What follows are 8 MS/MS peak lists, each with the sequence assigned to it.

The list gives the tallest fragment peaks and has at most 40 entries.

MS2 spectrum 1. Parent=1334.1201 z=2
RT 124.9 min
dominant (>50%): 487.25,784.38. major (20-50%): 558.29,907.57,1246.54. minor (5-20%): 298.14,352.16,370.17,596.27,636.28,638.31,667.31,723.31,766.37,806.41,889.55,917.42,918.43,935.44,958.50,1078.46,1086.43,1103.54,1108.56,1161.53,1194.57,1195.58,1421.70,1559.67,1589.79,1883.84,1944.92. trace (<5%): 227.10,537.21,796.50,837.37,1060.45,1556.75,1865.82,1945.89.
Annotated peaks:
487.25,y6
558.29,y7 +A
784.38,y9 +PE
1108.56,y12 +PQV
1195.58,y13 +S
1421.70,y15 +PE
1589.79,y17 +PA
1944.92,y20 +PEE
636.28,b5
723.31,b6 +S
1078.46,b9 +PEE
1246.54,b11 +PA
1559.67,b14 +PES
1883.84,b17 +PQV
766.37,y9-H2O
1060.45,b9-H2O
1865.82,b17-H2O
227.10,int. PE
298.14,int. EPA
370.17,int. PGGSA
638.31,int. PESPQV
Putative peptide: FQSC[Carbamidomethyl]LSPEEPAPESPQVPEAPGGSAV
Confidence in the match: 0.90
Next best: none found
Cleavages seen: 9 of 25
Organism: Homo sapiens

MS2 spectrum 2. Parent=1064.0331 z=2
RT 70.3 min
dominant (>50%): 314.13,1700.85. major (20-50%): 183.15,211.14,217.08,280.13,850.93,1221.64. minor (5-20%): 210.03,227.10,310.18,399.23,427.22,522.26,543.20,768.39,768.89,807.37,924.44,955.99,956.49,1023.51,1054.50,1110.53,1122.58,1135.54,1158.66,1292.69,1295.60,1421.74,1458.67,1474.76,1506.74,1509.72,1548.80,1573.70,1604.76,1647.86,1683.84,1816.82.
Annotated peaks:
280.13,y2 +NF
1158.66,y11
1474.76,y14 +SND
1700.85,y16 +PE
850.93,y16++
955.99,y18++ +PI
217.08,b2 +SE
314.13,b3 +P
427.22,b4 +I
1548.80,b15
1647.86,b16 +V
399.23,a4
183.15,int. PI-CO
211.14,int. PI
227.10,int. EP
543.20,int. PESND
956.49,y18++ M+1
Putative peptide: SEPIPESNDGPVKVVVAENF
Confidence in the match: 0.90
Next best: none found
Cleavages seen: 8 of 19
Organism: Homo sapiens

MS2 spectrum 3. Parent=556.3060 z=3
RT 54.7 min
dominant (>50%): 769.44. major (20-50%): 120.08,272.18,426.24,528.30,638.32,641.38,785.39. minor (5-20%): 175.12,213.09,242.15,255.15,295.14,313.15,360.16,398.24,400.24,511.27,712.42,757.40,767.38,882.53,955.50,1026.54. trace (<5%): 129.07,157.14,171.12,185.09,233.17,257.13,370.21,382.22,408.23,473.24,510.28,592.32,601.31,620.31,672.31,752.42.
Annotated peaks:
175.12,y1 +R
272.18,y2 +P
400.24,y3 +Q
528.30,y4 +Q
641.38,y5 +L
712.42,y6 +A
769.44,y7 +G
882.53,y8 +L
185.09,b2 +PS
313.15,b3 +Q
426.24,b4 +L
638.32,b6 +PD
785.39,b7 +F
955.50,b9 +LG
1026.54,b10 +A
255.15,y2-NH3
382.22,y3-H2O
510.28,y4-H2O
511.27,y4-NH3
752.42,y7-NH3
295.14,b3-H2O
408.23,b4-H2O
620.31,b6-H2O
767.38,b7-H2O
398.24,a4
757.40,a7
129.07,int. GA
171.12,int. LG
213.09,int. PD
242.15,int. QL
257.13,int. QQ
360.16,int. PDF
370.21,int. LQQ
473.24,int. LPDF
601.31,int. PDFLGA
120.08,F immonium
Putative peptide: PSQLPDFLGALQQPR
Confidence in the match: 0.99
Next best: none found
Cleavages seen: 12 of 14
Organism: Homo sapiens

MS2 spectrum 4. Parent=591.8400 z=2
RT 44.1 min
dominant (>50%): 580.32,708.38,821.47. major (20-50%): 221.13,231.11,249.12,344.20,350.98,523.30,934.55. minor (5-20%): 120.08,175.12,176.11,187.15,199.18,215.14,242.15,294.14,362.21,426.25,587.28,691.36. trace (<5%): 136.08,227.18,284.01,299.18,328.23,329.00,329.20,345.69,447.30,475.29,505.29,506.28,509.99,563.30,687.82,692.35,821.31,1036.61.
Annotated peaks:
175.12,y1 +R
329.20,y3 +GP
426.25,y4 +P
523.30,y5 +P
580.32,y6 +G
708.38,y7 +Q
821.47,y8 +L
934.55,y9 +I
249.12,b2 +FT
362.21,b3 +I
475.29,b4 +L
506.28,y5-NH3
563.30,y6-NH3
691.36,y7-NH3
231.11,b2-H2O
344.20,b3-H2O
221.13,a2
447.30,a4
187.15,int. TI-CO
199.18,int. IL-CO
215.14,int. TI
227.18,int. IL
242.15,int. LQ
328.23,int. TIL
120.08,F immonium
Putative peptide: FTILQGPPGPR
Confidence in the match: 0.99
Next best: none found
Cleavages seen: 8 of 10
Organism: Homo sapiens

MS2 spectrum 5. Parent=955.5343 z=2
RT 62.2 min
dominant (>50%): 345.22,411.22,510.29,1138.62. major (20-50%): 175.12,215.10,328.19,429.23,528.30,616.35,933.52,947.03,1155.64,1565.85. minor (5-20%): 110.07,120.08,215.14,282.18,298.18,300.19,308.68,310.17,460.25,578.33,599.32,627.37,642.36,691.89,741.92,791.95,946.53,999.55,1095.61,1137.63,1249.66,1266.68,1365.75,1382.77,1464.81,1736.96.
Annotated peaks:
175.12,y1 +R
345.22,y3 +VA
460.25,y4 +D
616.35,y5 +R
1155.64,y10
578.33,y10++
642.36,y11++ +Q
1382.77,y12 +V
691.89,y12++
791.95,y14++ +TV
215.10,b2 +[Acetyl]-AT
328.19,b3 +L
429.23,b4 +T
528.30,b5 +V
627.37,b6 +V
1565.85,b14
599.32,y5-NH3
1137.63,y10-H2O
1138.62,y10-NH3
1266.68,y11-NH3
1365.75,y12-NH3
1464.81,y13-NH3
310.17,b3-H2O
411.22,b4-H2O
510.29,b5-H2O
300.19,a3
946.53,precursor-H2O++
947.03,precursor-NH3++
215.14,int. TL
Putative peptide: [Acetyl]-ATLTVVQPLTLDRDVAR
Confidence in the match: 0.99
Next best: none found
Cleavages seen: 10 of 16
Organism: Homo sapiens

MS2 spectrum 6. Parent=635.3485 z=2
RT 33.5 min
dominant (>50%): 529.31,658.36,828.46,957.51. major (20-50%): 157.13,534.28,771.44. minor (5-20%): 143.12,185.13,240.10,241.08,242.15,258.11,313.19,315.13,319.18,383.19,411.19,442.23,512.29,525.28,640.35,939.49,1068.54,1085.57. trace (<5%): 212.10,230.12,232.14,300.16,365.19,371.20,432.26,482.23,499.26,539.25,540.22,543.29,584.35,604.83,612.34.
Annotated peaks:
232.14,y2 +GR
319.18,y3 +S
432.26,y4 +L
529.31,y5 +P
658.36,y6 +E
771.44,y7 +I
828.46,y8 +G
957.51,y9 +E
1085.57,y10 +Q
543.29,y10++
185.13,b2 +AL
313.19,b3 +Q
442.23,b4 +E
499.26,b5 +G
612.34,b6 +I
512.29,y5-NH3
640.35,y6-H2O
939.49,y9-H2O
1068.54,y10-NH3
534.28,y10-H2O++
482.23,b5-NH3
157.13,a2
584.35,a6
230.12,int. QE-CO
240.10,int. QE-H2O
242.15,int. LQ
258.11,int. QE
300.16,int. EGI
315.13,int. QEG
371.20,int. LQE
Putative peptide: ALQEGIEPLSGR
Confidence in the match: 0.99
Next best: none found
Cleavages seen: 9 of 11
Organism: Homo sapiens

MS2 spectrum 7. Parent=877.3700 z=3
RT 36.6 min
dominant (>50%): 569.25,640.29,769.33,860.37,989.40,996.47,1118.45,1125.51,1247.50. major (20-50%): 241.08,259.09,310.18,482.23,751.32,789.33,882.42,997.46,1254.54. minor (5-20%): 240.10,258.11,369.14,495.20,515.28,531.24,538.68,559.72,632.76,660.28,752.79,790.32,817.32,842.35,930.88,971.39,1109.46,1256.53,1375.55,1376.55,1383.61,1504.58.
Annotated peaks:
310.18,y2 +YK
482.23,y4 +GD
569.25,y5 +S
640.29,y6 +A
769.33,y7 +E
882.42,y8 +L
996.47,y9 +N
1125.51,y10 +E
1254.54,y11 +E
531.24,b5
660.28,b6 +E
789.33,b7 +E
860.37,b8 +A
989.40,b9 +E
495.20,b9++
1118.45,b10 +E
559.72,b10++
1247.50,b11 +E
1375.55,b12 +Q
1504.58,b13 +E
752.79,b13++
817.32,b14++ +E
930.88,b16++ +NL
751.32,y7-H2O
842.35,b8-H2O
971.39,b9-H2O
240.10,int. EQ-H2O
241.08,int. EE-H2O
258.11,int. EQ
259.09,int. EE
1376.55,b12 M+1
Putative peptide: KTEGDEEAEEEQEENLEASGDYK with an M+1 precursor
Confidence in the match: 0.90
Next best: none found
Cleavages seen: 16 of 22
Organism: Homo sapiens

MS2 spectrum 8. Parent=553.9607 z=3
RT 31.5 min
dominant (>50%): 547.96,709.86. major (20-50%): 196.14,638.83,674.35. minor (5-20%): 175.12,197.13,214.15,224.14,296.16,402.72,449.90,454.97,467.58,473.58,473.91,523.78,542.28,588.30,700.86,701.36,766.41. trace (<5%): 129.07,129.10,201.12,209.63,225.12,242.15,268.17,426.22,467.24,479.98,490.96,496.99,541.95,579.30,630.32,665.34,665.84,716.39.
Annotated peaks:
175.12,y1 +R
209.63,y3++ +SR
402.72,y6++ +KEE
467.24,y7++ +E
523.78,y8++ +L
588.30,y9++ +E
638.83,y10++ +T
674.35,y11++ +A
449.90,y11+++
709.86,y12++ +A
473.58,y12+++
766.41,y13++ +I
242.15,b2 +QI
579.30,y9-H2O++
630.32,y10-NH3++
665.34,y11-H2O++
665.84,y11-NH3++
700.86,y12-H2O++
701.36,y12-NH3++
224.14,b2-H2O
225.12,b2-NH3
296.16,b3-NH3
214.15,a2
547.96,precursor-H2O+++
473.91,y12+++ M+1
Putative peptide: QIAATELEKEESRR
Confidence in the match: 0.99
Next best: none found
Cleavages seen: 10 of 13
Organism: Homo sapiens

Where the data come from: This one is from Homo sapiens. Which fragmentation method? HCD.